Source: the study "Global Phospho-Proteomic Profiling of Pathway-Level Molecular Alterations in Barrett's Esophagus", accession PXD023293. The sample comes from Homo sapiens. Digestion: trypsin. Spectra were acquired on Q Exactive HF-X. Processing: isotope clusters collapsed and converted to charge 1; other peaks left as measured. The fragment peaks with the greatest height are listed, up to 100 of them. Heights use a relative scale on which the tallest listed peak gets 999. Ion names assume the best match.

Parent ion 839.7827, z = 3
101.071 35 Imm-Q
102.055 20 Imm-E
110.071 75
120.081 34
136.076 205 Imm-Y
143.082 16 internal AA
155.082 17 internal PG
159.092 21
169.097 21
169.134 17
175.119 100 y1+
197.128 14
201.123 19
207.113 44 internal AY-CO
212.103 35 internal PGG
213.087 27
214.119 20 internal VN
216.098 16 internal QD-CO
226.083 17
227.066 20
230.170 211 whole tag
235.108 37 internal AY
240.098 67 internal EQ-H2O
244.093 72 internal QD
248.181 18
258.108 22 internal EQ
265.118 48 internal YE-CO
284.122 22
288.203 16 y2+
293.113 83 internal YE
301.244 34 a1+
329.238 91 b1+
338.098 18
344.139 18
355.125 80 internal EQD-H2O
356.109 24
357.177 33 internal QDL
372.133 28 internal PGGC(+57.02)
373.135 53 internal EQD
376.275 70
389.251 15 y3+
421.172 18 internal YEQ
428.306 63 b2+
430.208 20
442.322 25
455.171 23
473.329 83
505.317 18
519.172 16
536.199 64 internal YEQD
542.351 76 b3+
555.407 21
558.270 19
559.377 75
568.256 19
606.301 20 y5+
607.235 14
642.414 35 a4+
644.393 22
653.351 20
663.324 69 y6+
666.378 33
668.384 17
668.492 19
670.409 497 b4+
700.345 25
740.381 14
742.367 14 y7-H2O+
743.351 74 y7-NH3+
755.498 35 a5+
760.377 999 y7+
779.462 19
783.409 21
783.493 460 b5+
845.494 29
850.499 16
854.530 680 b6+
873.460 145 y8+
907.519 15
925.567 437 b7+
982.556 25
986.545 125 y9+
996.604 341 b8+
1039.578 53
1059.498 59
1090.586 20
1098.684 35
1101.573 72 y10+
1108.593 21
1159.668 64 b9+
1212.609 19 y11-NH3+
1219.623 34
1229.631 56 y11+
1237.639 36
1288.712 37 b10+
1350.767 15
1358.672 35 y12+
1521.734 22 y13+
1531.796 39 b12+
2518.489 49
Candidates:
1. (+229.16)-VVNQLAAAYEQDLLPGGC(+57.02)TLR [99%]
Elemental formula: C107[13C]4H182N29[15N]O34S | Theoretical neutral mass: 2516.3260 Da | Matched intensity: 81% | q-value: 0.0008 | From protein: Mitochondrial disaggregase (CLPB, Q9H078) | Organism: Homo sapiens | Observed mass: 2516.326 Da | Order not shown by the fragments: G17-C18